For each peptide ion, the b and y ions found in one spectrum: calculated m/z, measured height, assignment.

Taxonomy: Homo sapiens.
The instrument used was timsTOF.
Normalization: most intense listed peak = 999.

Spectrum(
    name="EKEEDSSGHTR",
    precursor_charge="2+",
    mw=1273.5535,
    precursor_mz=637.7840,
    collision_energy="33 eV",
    x=[387.187, 631.257, 644.311, 759.338, 888.381, 1017.423],
    relInt=[631, 811, 254, 999, 396, 292],
    annotation=["b3", "b5", "y6", "y7", "y8", "y9"]
)

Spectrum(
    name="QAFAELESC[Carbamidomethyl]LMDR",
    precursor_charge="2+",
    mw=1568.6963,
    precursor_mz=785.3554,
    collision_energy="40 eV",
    x=[290.146, 418.208, 534.270, 547.251, 660.335, 694.301, 781.333, 910.376, 1023.460, 1152.502],
    relInt=[999, 348, 375, 421, 427, 657, 302, 697, 480, 151],
    annotation=["y2", "b4", "y4", "b5", "b6", "y5", "y6", "y7", "y8", "y9"]
)

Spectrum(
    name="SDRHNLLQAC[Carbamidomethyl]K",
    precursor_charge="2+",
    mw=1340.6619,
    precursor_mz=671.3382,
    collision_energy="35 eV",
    x=[378.181, 610.269, 619.323, 723.353, 836.437, 964.496, 983.509, 1035.533],
    relInt=[333, 305, 305, 930, 999, 416, 846, 694],
    annotation=["y3", "b5", "y5", "b6", "b7", "b8", "y8", "b9"]
)

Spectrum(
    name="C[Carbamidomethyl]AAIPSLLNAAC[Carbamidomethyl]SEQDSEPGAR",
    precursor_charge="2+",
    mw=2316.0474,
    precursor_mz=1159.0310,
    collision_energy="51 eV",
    x=[303.112, 400.230, 416.196, 513.249, 529.273, 600.281, 616.305, 713.365, 731.332, 826.449, 940.492, 1329.629],
    relInt=[591, 817, 452, 469, 608, 999, 513, 634, 625, 669, 209, 817],
    annotation=["b3", "y4", "b4", "b5", "y5", "b6", "y6", "b7", "y7", "b8", "b9", "b13"]
)

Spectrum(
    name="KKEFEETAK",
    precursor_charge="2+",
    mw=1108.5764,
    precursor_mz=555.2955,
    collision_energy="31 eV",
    x=[319.198, 386.240, 533.308, 577.283, 724.351, 853.394, 892.441, 963.478, 981.489],
    relInt=[609, 158, 779, 707, 901, 536, 134, 999, 816],
    annotation=["y3", "b3", "b4", "y5", "y6", "y7", "b7", "b8", "y8"]
)

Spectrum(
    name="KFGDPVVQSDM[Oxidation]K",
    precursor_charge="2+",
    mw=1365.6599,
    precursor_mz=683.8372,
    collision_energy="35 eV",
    x=[276.171, 294.148, 333.192, 409.175, 448.219, 496.207, 624.266, 644.340, 723.334, 743.409, 822.403, 871.467, 919.455, 958.499, 1073.526, 1091.504, 1220.562, 1238.572],
    relInt=[304, 320, 224, 186, 999, 176, 516, 301, 455, 176, 243, 211, 704, 109, 269, 224, 99, 115],
    annotation=["b2", "y2", "b3", "y3", "b4", "y4", "y5", "b6", "y6", "b7", "y7", "b8", "y8", "b9", "b10", "y10", "b11", "y11"]
)

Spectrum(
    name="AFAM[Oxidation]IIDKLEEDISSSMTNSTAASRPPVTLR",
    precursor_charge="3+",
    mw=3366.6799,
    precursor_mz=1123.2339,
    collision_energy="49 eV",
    x=[437.185, 550.269, 663.353, 682.425, 778.380, 888.457, 1148.602, 1175.071, 1295.661],
    relInt=[274, 534, 848, 684, 520, 698, 370, 999, 657],
    annotation=["b4", "b5", "b6", "y6", "b7", "y17^2", "b10", "y22^2", "y24^2"]
)

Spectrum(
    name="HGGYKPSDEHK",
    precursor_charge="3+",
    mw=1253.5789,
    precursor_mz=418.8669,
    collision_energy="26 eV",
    x=[252.109, 284.172, 364.180, 413.214, 415.172, 543.267, 615.273, 640.320, 712.326, 842.379, 971.422],
    relInt=[689, 192, 581, 999, 263, 497, 774, 375, 605, 183, 197],
    annotation=["b3", "y2", "b7^2", "y3", "b4", "b5", "y5", "b6", "y6", "b8", "b9"]
)

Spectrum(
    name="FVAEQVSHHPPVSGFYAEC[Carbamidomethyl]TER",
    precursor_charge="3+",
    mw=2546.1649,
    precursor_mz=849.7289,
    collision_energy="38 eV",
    x=[304.162, 318.181, 464.695, 615.307, 664.841, 674.351, 694.282, 708.317, 708.357, 736.868, 756.843, 765.320, 810.402, 928.383, 937.418, 986.952, 1035.501, 1050.981, 1132.473, 1151.021, 1219.505],
    relInt=[999, 187, 650, 690, 593, 73, 536, 731, 763, 487, 585, 414, 512, 252, 430, 414, 569, 820, 317, 512, 398],
    annotation=["y2", "b3", "y7^2", "b11^2", "b12^2", "b6", "y5", "y12^2", "b13^2", "b14^2", "y13^2", "y6", "b15^2", "y7", "y16^2", "y17^2", "b9", "y18^2", "y9", "y20^2", "y10"]
)

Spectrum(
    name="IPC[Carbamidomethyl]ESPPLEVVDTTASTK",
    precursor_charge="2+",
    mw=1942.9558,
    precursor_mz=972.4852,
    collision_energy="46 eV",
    x=[335.193, 371.175, 406.230, 500.217, 587.249, 608.325, 684.302, 723.352, 822.420, 894.439, 921.489, 1023.482, 1050.531, 1260.668, 1357.721, 1444.753],
    relInt=[465, 416, 708, 389, 999, 666, 409, 597, 583, 458, 437, 402, 527, 229, 340, 187],
    annotation=["y3", "b3", "y4", "b4", "b5", "y6", "b6", "y7", "y8", "b8", "y9", "b9", "y10", "y12", "y13", "y14"]
)

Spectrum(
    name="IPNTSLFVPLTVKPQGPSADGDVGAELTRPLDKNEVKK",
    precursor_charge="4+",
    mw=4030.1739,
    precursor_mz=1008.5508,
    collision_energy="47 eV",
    x=[325.187, 374.276, 513.267, 626.351, 745.457, 773.419, 872.488, 1170.114, 1410.836],
    relInt=[749, 609, 999, 709, 410, 629, 440, 729, 400],
    annotation=["b3", "y3", "b5", "b6", "y6", "b7", "b8", "y22^2", "b13"]
)

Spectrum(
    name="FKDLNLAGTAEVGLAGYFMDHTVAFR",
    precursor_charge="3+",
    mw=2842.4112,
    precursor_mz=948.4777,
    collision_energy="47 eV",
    x=[391.198, 393.224, 430.237, 504.282, 562.271, 593.341, 618.325, 643.803, 707.832, 730.399, 731.409, 779.417, 792.885, 802.446, 842.419, 845.426, 859.467, 906.941, 1021.494, 1057.012, 1057.517, 1113.554, 1123.535, 1160.595],
    relInt=[580, 651, 722, 522, 632, 774, 219, 477, 522, 458, 419, 999, 432, 406, 438, 374, 348, 406, 535, 380, 367, 496, 367, 245],
    annotation=["b3", "y3", "b8^2", "b4", "y9^2", "y5", "b5", "y10^2", "y12^2", "y6", "b6", "b16^2", "y14^2", "b7", "y15^2", "y7", "b8", "y16^2", "y19^2", "y20^2", "b20^2", "y21^2", "y9", "b11"]
)